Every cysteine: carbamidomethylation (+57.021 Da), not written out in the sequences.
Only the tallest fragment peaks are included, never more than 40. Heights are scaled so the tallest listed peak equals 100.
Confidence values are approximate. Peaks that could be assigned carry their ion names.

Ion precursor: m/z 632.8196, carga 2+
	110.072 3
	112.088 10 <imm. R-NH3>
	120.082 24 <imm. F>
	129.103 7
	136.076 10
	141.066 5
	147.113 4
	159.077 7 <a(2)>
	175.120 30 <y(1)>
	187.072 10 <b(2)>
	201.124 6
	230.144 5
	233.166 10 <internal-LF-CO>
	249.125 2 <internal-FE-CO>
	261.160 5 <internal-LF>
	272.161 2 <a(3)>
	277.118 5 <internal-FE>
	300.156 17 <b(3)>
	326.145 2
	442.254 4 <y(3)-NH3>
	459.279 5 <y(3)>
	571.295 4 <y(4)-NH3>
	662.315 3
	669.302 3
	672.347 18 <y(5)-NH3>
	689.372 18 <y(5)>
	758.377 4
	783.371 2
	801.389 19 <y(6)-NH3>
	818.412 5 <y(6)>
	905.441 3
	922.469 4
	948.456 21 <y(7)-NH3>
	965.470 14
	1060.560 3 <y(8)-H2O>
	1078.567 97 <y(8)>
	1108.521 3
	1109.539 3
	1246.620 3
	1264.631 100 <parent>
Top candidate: ADLFETEQRR (99%)
Calculated mass: 1263.6208 Da; Bonds covered: 6 of 9; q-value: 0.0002; Protein match: Nucleic acid-binding protein (FUT82_13300, A0A0B7GRU6); Position in protein: 67-76

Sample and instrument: Recorded for this sample: material: cell pellet. The proteins were cleaved with trypsin. The mass spectrometer used for acquisition was Q Exactive.